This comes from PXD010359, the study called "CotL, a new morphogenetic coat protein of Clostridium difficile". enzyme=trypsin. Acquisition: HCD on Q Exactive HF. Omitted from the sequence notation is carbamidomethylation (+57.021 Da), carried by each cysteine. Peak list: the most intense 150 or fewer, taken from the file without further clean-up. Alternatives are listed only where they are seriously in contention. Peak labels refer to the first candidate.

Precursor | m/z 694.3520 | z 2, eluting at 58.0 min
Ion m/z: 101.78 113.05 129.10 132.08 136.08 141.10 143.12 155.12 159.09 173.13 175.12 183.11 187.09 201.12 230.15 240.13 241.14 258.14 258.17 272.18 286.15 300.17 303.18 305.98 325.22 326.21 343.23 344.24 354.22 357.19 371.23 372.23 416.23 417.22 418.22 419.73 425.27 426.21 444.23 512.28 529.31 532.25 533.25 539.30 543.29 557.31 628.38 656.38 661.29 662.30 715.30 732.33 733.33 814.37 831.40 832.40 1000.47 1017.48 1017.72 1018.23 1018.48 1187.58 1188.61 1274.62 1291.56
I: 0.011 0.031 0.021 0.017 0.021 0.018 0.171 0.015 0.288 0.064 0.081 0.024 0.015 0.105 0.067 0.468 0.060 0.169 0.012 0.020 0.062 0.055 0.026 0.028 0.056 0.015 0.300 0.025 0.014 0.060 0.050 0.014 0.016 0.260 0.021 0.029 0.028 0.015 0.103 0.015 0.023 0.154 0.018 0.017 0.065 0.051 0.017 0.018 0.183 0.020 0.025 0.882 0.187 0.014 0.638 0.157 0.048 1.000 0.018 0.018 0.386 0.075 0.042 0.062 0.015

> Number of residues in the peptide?
The peptide is 12 residues long.

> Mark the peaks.
159.09 = Imm-W | 173.13 = a2+ | 175.12 = y1+ | 183.11 = b2-H2O+ | 201.12 = b2+ | 230.15 = a3+ | 240.13 = b3-H2O+ | 241.14 = b3-H2O+ 13C | 272.18 = IW-CO internal | 286.15 = y2-NH3+ | 300.17 = IW internal | 303.18 = y2+ | 343.23 = a4+ | 344.24 = a4+ 13C | 357.19 = GIW internal | 371.23 = b4+ | 372.23 = b4+ 13C | 417.22 = y3+ | 418.22 = y3+ 13C | 444.23 = SGIW internal | 529.31 = a5+ | 532.25 = y4+ | 533.25 = y4+ 13C | 539.30 = b5-H2O+ | 557.31 = b5+ | 628.38 = a6+ | 656.38 = b6+ | 661.29 = y5+ | 662.30 = y5+ 13C | 715.30 = y6-NH3+ | 732.33 = y6+ | 733.33 = y6+ 13C | 814.37 = y7-NH3+ | 831.40 = y7+ | 832.40 = y7+ 13C | 1017.48 = y8+ | 1018.48 = y8+ 13C | 1187.58 = y10+ | 1274.62 = y11+

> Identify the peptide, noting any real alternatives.
LSGIWVAEDNQR
Posterior probability: 99%
Alternative assignments: n/a

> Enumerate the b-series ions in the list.
b2, b4, b5 and b6.

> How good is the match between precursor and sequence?
The expected m/z is 694.3519, making the error +0.2 ppm.

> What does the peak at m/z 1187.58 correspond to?
m/z 1187.58 represents y10+, namely the last 10 residues (GIWVAEDNQR), charge 1+.

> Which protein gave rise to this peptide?
Stage V sporulation protein D (Sporulation-specific penicillin-binding protein) (spoVD, Q182Z0), residues 138 to 149.